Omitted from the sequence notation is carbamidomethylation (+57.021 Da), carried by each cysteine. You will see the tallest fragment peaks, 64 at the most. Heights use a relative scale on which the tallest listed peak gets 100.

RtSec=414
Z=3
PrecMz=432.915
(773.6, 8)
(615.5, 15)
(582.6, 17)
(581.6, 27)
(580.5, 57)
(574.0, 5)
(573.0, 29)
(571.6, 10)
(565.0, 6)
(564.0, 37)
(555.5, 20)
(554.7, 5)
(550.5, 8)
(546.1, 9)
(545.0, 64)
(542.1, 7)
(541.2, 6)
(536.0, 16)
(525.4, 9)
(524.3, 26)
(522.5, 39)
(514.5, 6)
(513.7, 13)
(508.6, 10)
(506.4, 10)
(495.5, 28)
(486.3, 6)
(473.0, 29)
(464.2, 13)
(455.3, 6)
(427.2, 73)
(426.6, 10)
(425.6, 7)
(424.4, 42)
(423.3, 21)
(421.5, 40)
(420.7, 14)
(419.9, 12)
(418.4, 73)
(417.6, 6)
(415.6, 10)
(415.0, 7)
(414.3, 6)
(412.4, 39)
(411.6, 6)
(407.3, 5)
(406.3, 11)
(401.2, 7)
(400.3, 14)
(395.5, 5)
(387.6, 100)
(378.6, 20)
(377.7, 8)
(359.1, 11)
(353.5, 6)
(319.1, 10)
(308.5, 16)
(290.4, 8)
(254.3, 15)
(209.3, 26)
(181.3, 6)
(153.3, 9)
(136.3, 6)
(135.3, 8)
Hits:
- K(+6.02)TAEMNEK(+6.02)LSK(+6.02) (confidence 75%)
- another sequence or form (confidence 25%)
Measured neutral mass: 1295.723 Da
Interpreted peaks: 153.3 -> y1, 427.2 -> parent-H2O+++, 473.0 -> b8++, 564.0 -> b10-H2O++, 573.0 -> b10++ or y10-H2O++

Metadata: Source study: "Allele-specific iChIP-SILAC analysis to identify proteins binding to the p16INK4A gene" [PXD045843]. organism=Homo sapiens. Conditions of this sample: strain: HCT116; material: cells; treatment: anti-FLAG immunoprecipitation (iChIP of p16INK4A locus). The proteins were cleaved with trypsin. Recorded with CID fragmentation (instrument: LTQ Orbitrap Velos). Fragment m/z values are accurate only to about 0.5.